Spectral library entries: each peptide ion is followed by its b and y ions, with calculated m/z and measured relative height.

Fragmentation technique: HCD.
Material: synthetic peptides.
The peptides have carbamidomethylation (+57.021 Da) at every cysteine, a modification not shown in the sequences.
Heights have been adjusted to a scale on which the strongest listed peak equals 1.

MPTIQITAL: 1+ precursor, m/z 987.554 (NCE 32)
203.139=0.04 <y2>;229.101=0.22 <b2>;304.187=0.05 <y3>;330.148=0.78 <b3>;417.271=0.02 <y4>;443.232=0.38 <b4>;545.329=0.05 <y5>;571.291=1.00 <b5>;
684.375=0.24 <b6>;785.423=0.06 <b7>;856.460=0.06 <b8>

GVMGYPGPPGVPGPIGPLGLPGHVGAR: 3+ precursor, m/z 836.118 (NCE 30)
157.097=0.02 <b2>;175.119=0.04 <y1>;246.156=0.01 <y2>;270.156=0.03 <y5++>;288.138=0.04 <b3>;298.667=0.01 <y6++>;303.178=0.08 <y3>;345.159=0.18 <b4>;
347.193=0.25 <y7++>;402.246=0.06 <y4>;403.735=0.02 <y8++>;508.222=0.13 <b5>;537.314=0.10 <y11++>;539.305=0.03 <y5>;565.825=0.11 <y12++>;596.326=0.05 <y6>;
605.275=0.02 <b6>;662.297=0.03 <b7>;670.893=0.07 <y14++>;693.379=1.00 <y7>;699.404=0.04 <y15++>;747.931=0.60 <y16++>;759.349=0.01 <b8>;797.465=0.02 <y17++>;
806.463=0.08 <y8>;825.976=0.01 <y18++>;856.402=0.03 <b9>;863.485=0.27 <y9>;874.502=0.07 <y19++>;913.424=0.02 <b10>;923.028=0.53 <y20++>;951.539=0.09 <y21++>;
976.569=0.05 <y10>;1000.065=0.57 <y22++>;1012.492=0.14 <b11>;1073.621=0.24 <y11>;1081.597=0.01 <y23++>;1110.108=0.01 <y24++>;1130.643=0.24 <y12>;1166.566=0.04 <b13>;
1243.727=0.02 <y13>;1340.780=0.04 <y14>;1376.703=0.02 <b15>;1397.801=0.04 <y15>;1433.725=0.03 <b16>;1494.854=0.42 <y16>;1650.944=0.01 <y18>;1747.997=0.02 <y19>

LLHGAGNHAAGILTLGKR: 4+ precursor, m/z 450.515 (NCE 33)
175.119=0.35 <y1>;227.175=0.06 <b2>;237.163=0.10 <y4++>;287.687=0.12 <y5++>;303.214=0.06 <y2>;344.229=0.07 <y6++>;360.235=0.77 <y3>;364.234=0.18 <b3>;
400.712=0.26 <b8++>;421.256=0.04 <b4>;429.282=0.04 <y8++>;436.230=0.14 <b9++>;464.801=0.12 <y9++>;471.749=0.14 <b10++>;473.319=0.53 <y4>;479.276=0.06 <y15+++>;
500.260=1.00 <b11++>;524.962=0.06 <y16+++>;549.314=0.04 <b6>;556.802=0.29 <b12++>;574.367=0.77 <y5>;613.344=0.05 <b13++>;663.357=0.11 <b7>;687.451=0.23 <y6>;
718.410=0.05 <y15++>;857.557=0.13 <y8>;928.594=0.10 <y9>;999.512=0.04 <b11>

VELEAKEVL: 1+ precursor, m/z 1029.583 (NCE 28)
229.118=0.11 <b2>;342.202=0.14 <b3>;471.245=0.19 <b4>;488.308=0.24 <y4>;542.282=0.27 <b5>;559.345=0.18 <y5>;670.377=0.30 <b6>;688.388=0.06 <y6>;
799.420=1.00 <b7>;801.472=0.08 <y7>;898.488=0.92 <b8>

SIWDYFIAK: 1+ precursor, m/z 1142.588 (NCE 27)
201.123=0.05 <b2>;218.150=0.12 <y2>;331.234=0.32 <y3>;387.203=0.03 <b3>;478.302=0.56 <y4>;502.230=0.39 <b4>;641.366=0.62 <y5>;665.293=0.52 <b5>;
756.393=0.23 <y6>;812.361=1.00 <b6>;925.445=0.47 <b7>;942.472=0.41 <y7>;996.483=0.23 <b8>

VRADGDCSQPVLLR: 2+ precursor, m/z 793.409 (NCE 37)
175.119=0.62 <y1>;256.177=0.11 <b2>;327.214=0.07 <b3>;442.241=1.00 <b4>;597.408=0.11 <y5>;614.289=0.21 <b6>;812.499=0.07 <y7>;972.530=0.38 <y8>;
989.411=0.30 <b9>;1144.578=0.70 <y10>;1259.605=0.19 <y11>;1330.642=0.09 <y12>

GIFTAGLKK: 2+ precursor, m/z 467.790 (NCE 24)
147.113=0.07 <y1>;171.113=0.23 <b2>;275.208=0.03 <y2>;318.181=0.08 <b3>;382.737=0.74 <y7++>;388.292=0.01 <y3>;419.229=0.05 <b4>;439.279=0.03 <y8++>;
445.313=0.15 <y4>;490.266=0.03 <b5>;516.350=0.22 <y5>;547.287=0.01 <b6>;617.398=0.42 <y6>;660.372=0.04 <b7>;764.466=1.00 <y7>;788.466=0.01 <b8>

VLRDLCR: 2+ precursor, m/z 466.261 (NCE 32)
175.119=0.86 <y1>;213.160=0.24 <b2>;335.150=0.12 <y2>;360.185=0.24 <y5++>;369.261=0.18 <b3>;416.727=0.25 <y6++>;448.234=1.00 <y3>;484.288=0.96 <b4>;
563.261=0.83 <y4>;597.372=0.39 <b5>;719.362=0.02 <y5>;757.403=0.37 <b6>

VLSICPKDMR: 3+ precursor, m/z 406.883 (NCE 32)
175.119=0.39 <y1>;213.160=0.09 <b2>;275.144=0.01 <y4++>;306.159=1.00 <y2>;323.671=0.09 <y5++>;403.686=0.35 <y6++>;421.186=0.06 <y3>;460.228=0.05 <y7++>;
503.744=0.19 <y8++>;549.281=0.06 <y4>;560.286=0.07 <y9++>;646.334=0.77 <y5>;806.365=0.38 <y6>;919.449=0.04 <y7>;1006.481=0.02 <y8>